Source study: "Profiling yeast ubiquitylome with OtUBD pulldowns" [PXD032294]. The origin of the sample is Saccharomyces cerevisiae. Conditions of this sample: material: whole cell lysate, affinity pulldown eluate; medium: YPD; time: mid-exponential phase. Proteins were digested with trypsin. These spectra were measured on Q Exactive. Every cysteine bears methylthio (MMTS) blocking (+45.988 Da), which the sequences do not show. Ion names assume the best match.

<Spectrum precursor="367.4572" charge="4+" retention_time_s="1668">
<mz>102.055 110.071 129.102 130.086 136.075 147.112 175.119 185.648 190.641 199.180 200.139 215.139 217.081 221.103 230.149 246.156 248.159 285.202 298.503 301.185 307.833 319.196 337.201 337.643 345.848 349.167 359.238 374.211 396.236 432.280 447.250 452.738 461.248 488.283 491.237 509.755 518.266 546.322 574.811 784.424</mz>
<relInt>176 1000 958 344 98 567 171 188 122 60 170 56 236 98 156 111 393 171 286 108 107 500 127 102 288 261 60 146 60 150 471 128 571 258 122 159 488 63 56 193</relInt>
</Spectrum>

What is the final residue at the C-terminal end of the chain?
K, that is, lysine.

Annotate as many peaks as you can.
y1 at 147.11, y2 at 248.16, y3 at 319.20, y4 at 432.28, y5 at 546.32, b2 at 285.20, b6 at 784.42, b7 2+ at 461.25, b7 3+ at 307.83, b8 2+ at 518.27, b8 3+ at 345.85, b9 2+ at 574.81, y1-H2O at 129.10, y1-NH3 at 130.09, y2-H2O at 230.15, y3-H2O at 301.19, b3-H2O 2+ at 190.64, b7-NH3 2+ at 452.74, b8-NH3 2+ at 509.76, immonium E at 102.06, immonium H at 110.07

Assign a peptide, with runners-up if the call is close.
RKLEEQHNIATK
Posterior probability: 0.99

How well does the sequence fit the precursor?
Using the theoretical m/z of 367.4573, one obtains an error of -0.3 ppm.

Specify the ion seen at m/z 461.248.
m/z 461.248 = b7 2+; the first 7 residues (RKLEEQH), charge 2+.

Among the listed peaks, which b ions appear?
b2, b6, b7, b8 and b9.

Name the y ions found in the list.
y1, y2, y3, y4 and y5.